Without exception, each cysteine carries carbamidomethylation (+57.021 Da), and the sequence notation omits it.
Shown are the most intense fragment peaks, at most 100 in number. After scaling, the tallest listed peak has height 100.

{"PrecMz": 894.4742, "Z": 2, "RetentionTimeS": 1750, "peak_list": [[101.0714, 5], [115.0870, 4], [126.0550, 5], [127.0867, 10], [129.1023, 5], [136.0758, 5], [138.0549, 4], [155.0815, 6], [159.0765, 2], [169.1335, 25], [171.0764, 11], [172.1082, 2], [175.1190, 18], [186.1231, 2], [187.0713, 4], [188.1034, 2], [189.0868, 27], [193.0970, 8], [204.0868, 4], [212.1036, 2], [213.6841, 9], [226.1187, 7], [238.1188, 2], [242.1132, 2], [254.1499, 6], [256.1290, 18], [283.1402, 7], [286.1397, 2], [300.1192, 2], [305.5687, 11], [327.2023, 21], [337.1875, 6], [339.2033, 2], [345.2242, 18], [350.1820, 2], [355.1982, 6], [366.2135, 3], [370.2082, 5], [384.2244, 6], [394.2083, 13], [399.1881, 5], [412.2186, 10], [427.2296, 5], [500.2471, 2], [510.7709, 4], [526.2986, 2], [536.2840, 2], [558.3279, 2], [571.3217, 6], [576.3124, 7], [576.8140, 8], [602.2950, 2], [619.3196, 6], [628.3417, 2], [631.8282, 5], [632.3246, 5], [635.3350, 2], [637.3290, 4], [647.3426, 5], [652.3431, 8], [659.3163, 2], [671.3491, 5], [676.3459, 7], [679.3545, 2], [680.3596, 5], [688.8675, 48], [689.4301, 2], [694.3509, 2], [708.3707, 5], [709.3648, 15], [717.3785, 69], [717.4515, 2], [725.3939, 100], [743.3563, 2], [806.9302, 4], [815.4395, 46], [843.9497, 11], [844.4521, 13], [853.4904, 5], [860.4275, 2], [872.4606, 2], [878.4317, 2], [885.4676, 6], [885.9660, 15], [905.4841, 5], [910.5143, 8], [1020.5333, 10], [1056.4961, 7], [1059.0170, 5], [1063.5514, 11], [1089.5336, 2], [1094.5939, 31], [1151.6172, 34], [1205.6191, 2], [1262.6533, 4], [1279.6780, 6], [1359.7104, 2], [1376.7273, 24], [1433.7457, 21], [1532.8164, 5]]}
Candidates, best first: {"TGPVGPQGPSGKPGPEGLR": "99%"}
Modified residues: none | Molecular formula: C77H126N24O25 | Monoisotopic mass: 1786.9326 Da | Precursor mass error: +0.7 ppm | Explained intensity: 75% | From protein: Collagen alpha-1(XI) chain (Col11a1, Q61245) | Protein positions: 1390-1408 | Species: Mus musculus | Precursor neutral mass: 1786.934 Da | Order not shown by the fragments: P9-S10, P15-E16, G17-L18
Ions assigned: Imm-Q (101.0714) | int(GP-CO) (127.0867) | int(GP) (155.0815) | b2 (159.0765) | y1 (175.1190) | int(GK) (186.1231) | int(EG) (187.0713) | int(PQ) (226.1187) | b3-H2O (238.1188) | int(GPS) (242.1132) | int(GPV) (254.1499) | b3 (256.1290) | int(GPQ) (283.1402) | a4 (327.2023) | b4-H2O (337.1875) | y3 (345.2242) | b4 (355.1982) | int(PSGK) (370.2082) | a5 (384.2244) | b5-H2O (394.2083) | b5 (412.2186) | int(PVGPQG) (536.2840) | y5 (571.3217) | y12++ (576.3124) | y12++ isotope (576.8140) | b7-H2O (619.3196) | y6 (628.3417) | y13-NH3++ (631.8282) | y13-NH3++ isotope (632.3246) | b7 (637.3290) | b8-H2O (676.3459) | y14-NH3++ (680.3596) | y14++ (688.8675) | b8 (694.3509) | y7-NH3 (708.3707) | y15++ (717.3785) | y7 (725.3939) | y17-NH3++ (806.9302) | y17++ (815.4395) | y18++ (843.9497) | y18++ isotope (844.4521) | y8 (853.4904) | b10-H2O (860.4275) | b10 (878.4317) | precursor-H2O++ (885.4676) | precursor-NH3++ (885.9660) | y9 (910.5143) | b12 (1063.5514) | y11 (1094.5939) | y12 (1151.6172) | y13-NH3 (1262.6533) | y13 (1279.6780) | y14-NH3 (1359.7104) | y14 (1376.7273) | y15 (1433.7457) | y16 (1532.8164)

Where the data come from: The sample material stems from Mus musculus. Sample details: treatment: pulsed SILAC heavy lysine diet. Protein cleavage by trypsin. Ions fragmented via HCD.